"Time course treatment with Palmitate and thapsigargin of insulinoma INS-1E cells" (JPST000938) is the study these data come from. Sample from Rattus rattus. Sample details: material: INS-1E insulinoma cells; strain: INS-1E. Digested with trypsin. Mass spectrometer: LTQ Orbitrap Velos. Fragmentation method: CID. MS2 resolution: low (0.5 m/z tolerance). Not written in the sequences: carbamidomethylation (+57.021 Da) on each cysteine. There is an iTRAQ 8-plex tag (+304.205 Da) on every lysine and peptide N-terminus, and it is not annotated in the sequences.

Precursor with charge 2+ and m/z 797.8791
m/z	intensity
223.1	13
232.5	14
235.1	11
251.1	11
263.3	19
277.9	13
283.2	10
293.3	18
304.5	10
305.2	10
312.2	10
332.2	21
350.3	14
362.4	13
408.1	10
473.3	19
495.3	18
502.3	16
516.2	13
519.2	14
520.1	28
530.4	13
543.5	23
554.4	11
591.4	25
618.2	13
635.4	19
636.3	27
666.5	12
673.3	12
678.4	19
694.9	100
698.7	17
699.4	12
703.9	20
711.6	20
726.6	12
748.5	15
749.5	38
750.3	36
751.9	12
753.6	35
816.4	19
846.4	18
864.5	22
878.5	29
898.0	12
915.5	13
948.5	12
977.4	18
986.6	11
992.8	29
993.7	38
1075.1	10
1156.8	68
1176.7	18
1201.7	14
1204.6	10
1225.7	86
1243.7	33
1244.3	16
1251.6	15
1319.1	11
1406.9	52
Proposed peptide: SQASADEYSYVA
Match confidence: confident, 99%
Modifications: only the fixed ones; Molecular formula: C62[13C]7H103N16[15N]O26; Theoretical neutral mass: 1593.7465 Da; Matched intensity: 30%; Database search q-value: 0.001; Measured neutral mass: 1593.744 Da; Stretches of unproven order: S1-A3, V11-A12
Interpreted peaks: 591.4 is b3, 678.4 is b4, 749.5 is b5, 846.4 is y7, 864.5 is b6, 993.7 is b7, 1156.8 is b8, 1225.7 is b9-H2O, 1243.7 is b9, 1406.9 is b10